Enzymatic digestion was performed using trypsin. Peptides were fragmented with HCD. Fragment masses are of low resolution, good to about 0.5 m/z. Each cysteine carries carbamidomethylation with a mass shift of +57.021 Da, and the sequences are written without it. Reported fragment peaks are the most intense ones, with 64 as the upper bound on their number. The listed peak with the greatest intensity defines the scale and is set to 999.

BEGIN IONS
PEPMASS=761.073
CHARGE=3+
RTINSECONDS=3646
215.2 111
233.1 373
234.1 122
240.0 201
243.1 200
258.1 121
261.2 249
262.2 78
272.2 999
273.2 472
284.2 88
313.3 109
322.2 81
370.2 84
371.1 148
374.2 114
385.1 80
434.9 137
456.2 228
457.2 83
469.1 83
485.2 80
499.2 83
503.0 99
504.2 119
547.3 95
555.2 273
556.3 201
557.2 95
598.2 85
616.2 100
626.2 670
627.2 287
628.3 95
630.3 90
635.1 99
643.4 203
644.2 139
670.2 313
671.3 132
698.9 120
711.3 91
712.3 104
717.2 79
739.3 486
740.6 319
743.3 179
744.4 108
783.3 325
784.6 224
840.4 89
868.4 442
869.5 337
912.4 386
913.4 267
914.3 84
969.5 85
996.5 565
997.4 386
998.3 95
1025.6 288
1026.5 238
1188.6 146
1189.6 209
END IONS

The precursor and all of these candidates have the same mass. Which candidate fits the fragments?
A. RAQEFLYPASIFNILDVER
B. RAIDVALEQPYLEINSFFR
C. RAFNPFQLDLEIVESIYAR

B

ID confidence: 99%
Annotated peaks:
* 313.3 = a3
* 322.2 = y2
* 370.2 = b7(2+)
* 434.9 = b8(2+)
* 456.2 = b4
* 457.2 = b4 M+1
* 469.1 = y3
* 547.3 = b10(2+)
* 555.2 = b5
* 626.2 = b6
* 627.2 = b6 M+1
* 643.4 = y10(2+)
* 670.2 = y5
* 671.3 = y5 M+1
* 739.3 = b7
* 783.3 = y6
* 840.4 = a8
* 868.4 = b8
* 912.4 = y7
* 996.5 = b9
* 997.4 = b9 M+1
* 1025.6 = y8
* 1026.5 = y8 M+1
* 1188.6 = y9